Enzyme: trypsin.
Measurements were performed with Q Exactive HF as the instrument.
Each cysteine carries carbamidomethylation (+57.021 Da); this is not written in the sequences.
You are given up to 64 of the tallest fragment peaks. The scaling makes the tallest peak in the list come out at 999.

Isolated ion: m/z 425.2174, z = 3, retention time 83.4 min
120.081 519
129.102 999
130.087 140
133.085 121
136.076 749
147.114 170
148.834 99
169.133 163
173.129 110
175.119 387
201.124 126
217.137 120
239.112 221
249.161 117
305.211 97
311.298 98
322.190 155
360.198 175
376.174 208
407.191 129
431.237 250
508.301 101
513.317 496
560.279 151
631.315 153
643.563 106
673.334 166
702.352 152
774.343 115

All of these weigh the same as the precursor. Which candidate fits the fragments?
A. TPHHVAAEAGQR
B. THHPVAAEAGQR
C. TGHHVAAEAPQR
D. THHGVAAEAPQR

B = THHPVAAEAGQR.

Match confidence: 99%
Peak identities:
mz,ion
175.119,y1
239.112,b2
360.198,y3
376.174,b3
431.237,y4
560.279,y5
631.315,y6
702.352,y7